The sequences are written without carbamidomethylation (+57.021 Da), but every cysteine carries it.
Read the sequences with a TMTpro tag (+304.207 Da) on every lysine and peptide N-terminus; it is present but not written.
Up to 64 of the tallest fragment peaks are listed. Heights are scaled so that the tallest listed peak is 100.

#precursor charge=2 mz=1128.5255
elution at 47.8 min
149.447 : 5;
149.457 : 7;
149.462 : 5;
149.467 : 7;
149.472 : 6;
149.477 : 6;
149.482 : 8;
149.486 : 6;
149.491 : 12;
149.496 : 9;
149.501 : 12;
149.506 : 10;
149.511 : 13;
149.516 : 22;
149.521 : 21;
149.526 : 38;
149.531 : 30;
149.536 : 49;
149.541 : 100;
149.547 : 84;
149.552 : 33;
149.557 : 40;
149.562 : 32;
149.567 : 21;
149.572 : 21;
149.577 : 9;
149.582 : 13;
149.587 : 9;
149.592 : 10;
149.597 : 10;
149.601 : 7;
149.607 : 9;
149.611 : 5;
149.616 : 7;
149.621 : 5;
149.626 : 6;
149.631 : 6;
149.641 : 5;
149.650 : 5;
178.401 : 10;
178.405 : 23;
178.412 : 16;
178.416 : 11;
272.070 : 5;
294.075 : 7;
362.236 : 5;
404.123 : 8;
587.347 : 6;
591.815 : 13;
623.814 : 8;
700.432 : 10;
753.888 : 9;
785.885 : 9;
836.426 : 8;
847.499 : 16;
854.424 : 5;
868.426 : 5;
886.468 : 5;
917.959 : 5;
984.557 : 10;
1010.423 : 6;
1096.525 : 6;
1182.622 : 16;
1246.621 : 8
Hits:
#1 GPQLFHM(ox)DPSGTFVQCD, 85%
Formula: C92[13C]7H147N23[15N]2O31S2
Precursor mass error: +2.3 ppm
Intensity explained: 13%
Backbone bonds with an ion: 9 of 16
Organism: Homo sapiens
Measured neutral mass: 2255.036 Da
Peptide ends: one end was not made by the enzyme
Explained peaks: 294.08 [y2] | 362.24 [b1] | 404.12 [y3-H2O] | 587.35 [b3] | 623.81 [b8++] | 700.43 [b4] | 785.89 [b12-H2O++] | 847.50 [b5] | 868.43 [b13++] | 917.96 [b14++] | 984.56 [b6] | 1010.42 [y9] | 1096.53 [precursor-CH4SO++] | 1182.62 [b8-CH4SO] | 1246.62 [b8]

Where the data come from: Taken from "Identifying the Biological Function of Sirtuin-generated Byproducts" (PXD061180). The sample was prepared from Homo sapiens. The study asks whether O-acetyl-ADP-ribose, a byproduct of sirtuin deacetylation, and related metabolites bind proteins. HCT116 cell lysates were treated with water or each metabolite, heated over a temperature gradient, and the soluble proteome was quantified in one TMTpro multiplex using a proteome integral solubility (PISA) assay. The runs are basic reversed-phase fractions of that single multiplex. Experimental condition: strain: HCT116; material: cell lysate; extract: soluble fraction after 48-58 °C heat gradient; multiplexed treatments: water control, O-acetyl-ADP-ribose, ADP-ribose, nicotinamide, NAD, AMP (1 mM each). The enzyme used for digestion was trypsin. Instrument: Orbitrap Fusion Lumos, HCD.